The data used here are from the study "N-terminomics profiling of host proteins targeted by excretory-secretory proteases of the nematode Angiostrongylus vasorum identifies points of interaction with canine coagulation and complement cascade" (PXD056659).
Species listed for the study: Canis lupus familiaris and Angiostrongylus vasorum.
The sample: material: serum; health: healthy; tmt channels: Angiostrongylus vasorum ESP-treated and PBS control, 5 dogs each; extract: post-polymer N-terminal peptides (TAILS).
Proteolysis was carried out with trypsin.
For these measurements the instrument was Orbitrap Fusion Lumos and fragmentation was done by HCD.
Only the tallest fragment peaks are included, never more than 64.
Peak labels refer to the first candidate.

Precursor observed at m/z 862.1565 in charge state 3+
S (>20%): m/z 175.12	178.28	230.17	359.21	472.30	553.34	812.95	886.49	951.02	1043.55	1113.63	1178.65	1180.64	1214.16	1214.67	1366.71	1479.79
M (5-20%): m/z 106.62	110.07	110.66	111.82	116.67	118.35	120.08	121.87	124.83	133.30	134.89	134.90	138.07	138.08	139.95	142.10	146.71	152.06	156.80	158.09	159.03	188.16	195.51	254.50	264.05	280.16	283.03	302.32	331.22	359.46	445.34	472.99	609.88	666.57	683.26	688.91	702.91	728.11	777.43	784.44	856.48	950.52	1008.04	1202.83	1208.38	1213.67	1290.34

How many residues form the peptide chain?
18 residues long.

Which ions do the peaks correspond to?
  120.08 imm. F
  158.09 y1-NH3
  175.12 y1
  230.17 tag ion
  331.22 a1
  359.21 b1
  472.30 b2
  553.34 b5(2+)
  609.88 b6(2+)
  702.91 b8(2+)
  784.44 b9(2+)
  812.95 b10(2+)
  856.48 prec-NH3(3+)
  886.49 b11(2+)
  950.52 b12(2+)
  951.02 b12(2+)+i
  1113.63 y17(2+)
  1180.64 y10
  1366.71 y12
  1479.79 y13

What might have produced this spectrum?
[TMT6plex]-ELFEK[TMT6plex]LGEYGFQNALLVR (prob. 0.99)

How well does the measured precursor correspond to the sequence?
Calculated m/z: 862.1562; error: +0.4 ppm.

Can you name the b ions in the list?
b1, b2, b5, b6, b8, b9, b10, b11 and b12.

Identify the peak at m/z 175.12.
The ion observed at m/z 175.12 is y1. It represents the last residue (R), charge 1+.